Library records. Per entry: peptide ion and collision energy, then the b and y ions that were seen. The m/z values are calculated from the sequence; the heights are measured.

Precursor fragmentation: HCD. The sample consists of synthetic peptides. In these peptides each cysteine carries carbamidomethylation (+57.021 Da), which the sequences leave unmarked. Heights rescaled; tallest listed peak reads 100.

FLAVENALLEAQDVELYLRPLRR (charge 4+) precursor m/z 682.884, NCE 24
```text
175.119;4% (y1)
261.160;31% (b2)
332.197;16% (b3)
431.265;4% (b4)
543.646;2% (y13³⁺)
560.308;3% (b5)
586.660;2% (y14³⁺)
608.370;3% (y9²⁺)
624.355;3% (y15³⁺)
657.904;4% (y10²⁺)
662.049;3% (y16³⁺)
685.729;4% (y17³⁺)
715.417;9% (y11²⁺)
723.743;7% (y18³⁺)
745.388;9% (b7)
766.757;22% (y19³⁺)
779.447;12% (y12²⁺)
799.780;22% (y20³⁺)
814.965;15% (y13²⁺)
823.459;100% (y21³⁺)
858.472;7% (b8)
861.154;9% (y22³⁺)
879.487;22% (y14²⁺)
936.029;16% (y15²⁺)
992.571;6% (y16²⁺)
```

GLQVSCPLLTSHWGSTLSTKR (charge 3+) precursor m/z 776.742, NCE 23
```text
171.113;14% (b2)
175.119;3% (y1)
299.171;47% (b3)
398.240;14% (b4)
485.272;8% (b5)
630.328;2% (y11²⁺)
645.302;5% (b6)
680.852;6% (y12²⁺)
737.394;3% (y13²⁺)
740.374;1% (b13²⁺)
768.885;2% (b14²⁺)
842.462;45% (y15²⁺)
849.479;3% (y8)
855.439;2% (b8)
919.467;1% (b17²⁺)
922.478;33% (y16²⁺)
965.994;100% (y17²⁺)
1015.528;58% (y18²⁺)
1079.557;12% (y19²⁺)
```

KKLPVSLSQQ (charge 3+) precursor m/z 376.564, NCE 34
```text
129.102;47% (b2²⁺)
147.076;100% (y1)
234.171;5% (b4²⁺)
257.197;17% (b2)
327.221;7% (b6²⁺)
370.281;48% (b3)
383.763;17% (b7²⁺)
427.279;12% (b8²⁺)
467.334;9% (b4)
491.308;4% (b9²⁺)
566.402;17% (b5)
653.434;46% (b6)
766.519;22% (b7)
853.551;8% (b8)
```

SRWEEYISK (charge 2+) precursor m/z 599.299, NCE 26
```text
147.113;34% (y1)
234.145;100% (y2)
244.140;6% (b2)
344.656;3% (b5²⁺)
347.229;13% (y3)
426.188;5% (b6²⁺)
430.220;1% (b3)
482.730;3% (b7²⁺)
510.292;16% (y4)
526.246;8% (b8²⁺)
555.783;1% (y8²⁺)
559.262;10% (b4)
639.335;7% (y5)
688.305;40% (b5)
768.377;2% (y6)
851.368;69% (b6)
954.457;10% (y7)
964.452;97% (b7)
1051.484;37% (b8)
```

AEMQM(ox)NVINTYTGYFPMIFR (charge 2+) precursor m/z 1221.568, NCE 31
```text
175.119;19% (y1)
201.087;16% (b2)
322.187;31% (y2)
332.127;10% (b3)
435.271;16% (y3)
460.186;20% (b4)
607.221;10% (b5)
663.365;100% (y5)
721.264;5% (b6)
810.433;48% (y6)
820.333;33% (b7)
933.417;12% (b8)
973.496;11% (y7)
1030.518;43% (y8)
1131.566;37% (y9)
1294.629;30% (y10)
1395.677;22% (y11)
1509.719;49% (y12)
1622.804;31% (y13)
```

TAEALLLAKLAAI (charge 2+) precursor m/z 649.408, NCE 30
```text
132.102;58% (y1)
173.092;100% (b2)
203.139;81% (y2)
274.176;6% (y3)
302.135;81% (b3)
373.172;100% (b4)
387.260;6% (y4)
456.282;24% (b9²⁺)
486.256;71% (b5)
512.824;4% (b10²⁺)
515.355;51% (y5)
548.342;3% (b11²⁺)
586.392;94% (y6)
599.340;55% (b6)
699.476;97% (y7)
712.424;27% (b7)
783.461;31% (b8)
812.560;76% (y8)
911.556;9% (b9)
925.644;29% (y9)
996.682;18% (y10)
1024.640;33% (b10)
1095.677;37% (b11)
1125.724;7% (y11)
1166.714;13% (b12)
```

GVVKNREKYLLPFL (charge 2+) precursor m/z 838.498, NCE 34
```text
157.097;11% (b2)
256.166;4% (b3)
279.170;49% (y2)
376.223;96% (y3)
456.275;4% (b8²⁺)
489.307;12% (y4)
498.303;2% (b5)
537.806;11% (b9²⁺)
594.348;24% (b10²⁺)
650.890;39% (b11²⁺)
654.405;5% (b6)
699.417;12% (b12²⁺)
772.951;6% (b13²⁺)
783.447;5% (b7)
911.542;11% (b8)
1074.605;12% (b9)
1187.690;36% (b10)
1292.736;4% (y10)
1300.774;100% (b11)
1420.831;3% (y11)
1519.900;2% (y12)
```

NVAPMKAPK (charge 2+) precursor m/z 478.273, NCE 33
```text
147.113;68% (y1)
214.119;61% (b2)
244.166;84% (y2)
285.156;31% (b3)
315.203;36% (y3)
336.199;24% (y6²⁺)
371.718;13% (y7²⁺)
405.221;29% (b8²⁺)
671.391;100% (y6)
742.428;91% (y7)
```

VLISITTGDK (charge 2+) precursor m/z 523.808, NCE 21
```text
213.160;67% (b2)
319.161;1% (y3)
326.244;11% (b3)
413.276;5% (b4)
417.732;20% (y8²⁺)
420.209;3% (y4)
474.274;5% (y9²⁺)
521.257;13% (y5)
526.360;1% (b5)
634.341;10% (y6)
721.373;55% (y7)
834.457;100% (y8)
947.541;9% (y9)
```